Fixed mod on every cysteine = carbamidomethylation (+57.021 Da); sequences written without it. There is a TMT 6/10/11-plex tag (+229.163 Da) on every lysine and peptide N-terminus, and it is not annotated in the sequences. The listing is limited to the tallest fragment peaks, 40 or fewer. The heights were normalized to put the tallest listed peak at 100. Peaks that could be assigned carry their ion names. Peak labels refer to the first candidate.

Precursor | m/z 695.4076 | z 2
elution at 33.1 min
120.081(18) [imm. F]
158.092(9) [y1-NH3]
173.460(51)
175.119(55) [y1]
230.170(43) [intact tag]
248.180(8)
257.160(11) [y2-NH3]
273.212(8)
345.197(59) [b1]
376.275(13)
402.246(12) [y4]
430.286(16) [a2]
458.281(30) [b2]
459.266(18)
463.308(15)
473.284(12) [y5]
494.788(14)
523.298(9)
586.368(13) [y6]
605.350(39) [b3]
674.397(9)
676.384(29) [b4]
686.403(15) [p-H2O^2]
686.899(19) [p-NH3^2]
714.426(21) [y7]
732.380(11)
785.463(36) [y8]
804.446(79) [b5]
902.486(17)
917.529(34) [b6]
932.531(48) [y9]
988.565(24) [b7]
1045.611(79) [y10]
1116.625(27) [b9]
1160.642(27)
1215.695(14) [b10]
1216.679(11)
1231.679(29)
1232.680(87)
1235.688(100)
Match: DLFAQIAGAVR, 99%
Modifications: only the fixed ones; Theoretical neutral mass: 1388.7979 Da; Mass error: +2.0 ppm; Backbone bonds with an ion: 9 of 10; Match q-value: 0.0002; Protein's organism: Homo sapiens; Neutral mass: 1388.801 Da; Order taken from the database: G8-A9

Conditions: The sample was sourced from Homo sapiens. Conditions of this sample: material: sperm from semen; clinical group: normal. The digesting enzyme was trypsin. The instrument was Orbitrap Fusion, and the fragmentation method was HCD.